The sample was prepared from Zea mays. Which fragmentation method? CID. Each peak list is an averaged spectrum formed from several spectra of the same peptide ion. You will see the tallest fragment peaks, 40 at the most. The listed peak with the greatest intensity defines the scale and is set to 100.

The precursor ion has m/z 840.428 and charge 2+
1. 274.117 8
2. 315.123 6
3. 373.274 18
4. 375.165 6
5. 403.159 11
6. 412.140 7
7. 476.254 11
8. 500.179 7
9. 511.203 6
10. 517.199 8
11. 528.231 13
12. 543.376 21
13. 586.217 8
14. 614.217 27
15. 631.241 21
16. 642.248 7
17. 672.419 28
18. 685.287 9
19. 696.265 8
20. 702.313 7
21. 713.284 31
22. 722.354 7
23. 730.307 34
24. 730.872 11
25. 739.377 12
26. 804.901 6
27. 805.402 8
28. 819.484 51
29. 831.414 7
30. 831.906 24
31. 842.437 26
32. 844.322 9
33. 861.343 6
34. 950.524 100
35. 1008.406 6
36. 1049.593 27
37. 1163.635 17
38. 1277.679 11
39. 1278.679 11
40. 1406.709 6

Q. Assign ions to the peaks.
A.
373.274,y(3) +LLK
543.376,y(5) +GI
672.419,y(6) +E
819.484,y(7) +F
950.524,y(8) +M
1049.593,y(9) +V
1163.635,y(10) +N
1277.679,y(11) +N
1406.709,y(12) +E
739.377,y(13)^2 +A
804.901,y(14)^2 +M
274.117,b(3) +AMA
403.159,b(4) +E
517.199,b(5) +N
631.241,b(6) +N
730.307,b(7) +V
861.343,b(8) +M
1008.406,b(9) +F
730.872,y(13)-17^2
500.179,b(5)-17
614.217,b(6)-17
713.284,b(7)-17
844.322,b(8)-17
375.165,a(4)
702.313,a(7)
831.414,p-18^2
831.906,p-17^2
315.123,int(AEN)
805.402,y(14)^2 isotope
1278.679,y(11) isotope

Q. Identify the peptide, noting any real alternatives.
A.
  AMAENNVMFEGILLK (very high)

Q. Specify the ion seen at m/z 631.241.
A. At m/z 631.241 the ion is b(6), which denotes the first 6 residues (AMAENN), charge 1+.